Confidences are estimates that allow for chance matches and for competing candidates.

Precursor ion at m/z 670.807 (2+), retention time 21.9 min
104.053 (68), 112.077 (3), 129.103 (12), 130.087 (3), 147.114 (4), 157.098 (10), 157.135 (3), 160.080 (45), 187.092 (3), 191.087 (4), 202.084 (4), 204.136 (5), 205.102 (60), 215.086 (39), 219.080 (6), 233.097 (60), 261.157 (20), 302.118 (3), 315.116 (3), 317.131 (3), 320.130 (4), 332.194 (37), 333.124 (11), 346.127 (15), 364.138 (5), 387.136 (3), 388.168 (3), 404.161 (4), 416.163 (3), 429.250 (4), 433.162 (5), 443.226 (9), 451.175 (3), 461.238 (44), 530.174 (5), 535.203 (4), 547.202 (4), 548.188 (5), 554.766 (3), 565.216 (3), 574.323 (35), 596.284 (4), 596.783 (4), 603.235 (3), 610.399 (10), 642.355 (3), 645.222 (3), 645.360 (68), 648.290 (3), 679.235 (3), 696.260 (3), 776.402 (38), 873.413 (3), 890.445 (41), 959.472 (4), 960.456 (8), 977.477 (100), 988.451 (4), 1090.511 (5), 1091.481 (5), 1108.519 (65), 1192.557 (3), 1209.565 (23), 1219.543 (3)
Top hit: MTMSNMAIEAGGK
Match confidence: secure
Alternative assignments: none in contention
Elemental formula: C53H93N15O19S3; Cleavages seen: 12 of 12; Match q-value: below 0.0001; From protein: 3-isopropylmalate dehydratase large subunit (leuC, A0A4P6HQ03); Neutral mass: 1339.599 Da; Order not fixed by the main ion series: none
Explained peaks:
y1 147.114
y2 204.136
y3 261.157
y4 332.194
y5 461.238
y6 574.323
y7 645.360
y8 776.402
y9 890.445
y10 977.477
y11 1108.519
y11 2+ 554.766
y12 1209.565
b2 233.097
b3 364.138
b4 451.175
b5 565.216
b6 696.260
y1-H2O 129.103
y1-NH3 130.087
y5-H2O 443.226
y9-NH3 873.413
y10-H2O 959.472
y10-NH3 960.456
y11-H2O 1090.511
y12-H2O 2+ 596.284
b2-H2O 215.086
b3-H2O 346.127
b4-H2O 433.162
b5-H2O 547.202
b5-NH3 548.188
b6-NH3 679.235
a2 205.102
internal MS-CO 191.087
internal SN 202.084
internal MS 219.080
internal TMS-H2O 302.118
internal MSN-H2O 315.116
internal NMA 317.131
internal TMS 320.130
internal MSN 333.124
internal SNMA 404.161
immonium M 104.053
y12-H2O 2+ iso1 596.783

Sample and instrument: Sample details: material: cells; genotype: wild type; treatment: electron donor: ethanol; dose: 20 mM; medium: sulfate basal medium with cobalt and vitamin B12; time: mid-exponential phase. The proteins had been digested by trypsin. The measurements used Orbitrap Exploris 480 as the mass spectrometer and HCD for fragmentation.